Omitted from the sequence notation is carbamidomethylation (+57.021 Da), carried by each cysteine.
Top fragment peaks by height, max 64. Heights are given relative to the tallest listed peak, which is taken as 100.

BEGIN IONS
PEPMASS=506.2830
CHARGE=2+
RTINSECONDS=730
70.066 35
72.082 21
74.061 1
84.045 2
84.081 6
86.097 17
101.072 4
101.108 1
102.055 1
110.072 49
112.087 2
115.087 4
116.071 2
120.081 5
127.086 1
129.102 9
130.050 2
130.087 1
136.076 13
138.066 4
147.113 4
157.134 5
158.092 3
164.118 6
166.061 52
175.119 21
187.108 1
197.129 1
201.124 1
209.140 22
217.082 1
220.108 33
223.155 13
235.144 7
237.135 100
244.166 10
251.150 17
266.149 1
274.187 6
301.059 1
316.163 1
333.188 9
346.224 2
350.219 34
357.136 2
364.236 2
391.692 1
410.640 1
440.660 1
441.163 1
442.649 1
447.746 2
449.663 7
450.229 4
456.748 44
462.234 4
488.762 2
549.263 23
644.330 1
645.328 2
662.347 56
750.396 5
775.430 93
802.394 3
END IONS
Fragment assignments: 72.08 = imm V, 84.05 = imm E-H2O, 86.10 = imm L/I, 102.06 = imm E, 110.07 = imm H, 112.09 = imm R-NH3, 158.09 = y1-NH3, 175.12 = y1, 201.12 = int IS, 209.14 = a2, 217.08 = int SE, 223.16 = int HL-CO, 237.14 = b2, 251.15 = int HL, 316.16 = y3-NH3, 333.19 = y3, 350.22 = b3, 364.24 = int HLI, 447.75 = y8-H2O^2+, 456.75 = y8^2+, 462.23 = y4, 549.26 = y5, 644.33 = y6-H2O, 662.35 = y6, 775.43 = y7
Putative IDs:
#1 VHLISESAR [almost certain]
Chemical formula: C43H74N14O14; Calculated mass: 1010.5509 Da; Error: +0.5 ppm; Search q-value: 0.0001; Taxon: Myxococcus xanthus; Neutral mass: 1010.551 Da; Residues the ladder does not order: S7-A8

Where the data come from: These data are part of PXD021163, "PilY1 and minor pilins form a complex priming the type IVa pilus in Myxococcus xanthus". Organism of origin: Myxococcus xanthus DK 1622. Proteins were subjected to digestion with trypsin. Instrument = Q Exactive.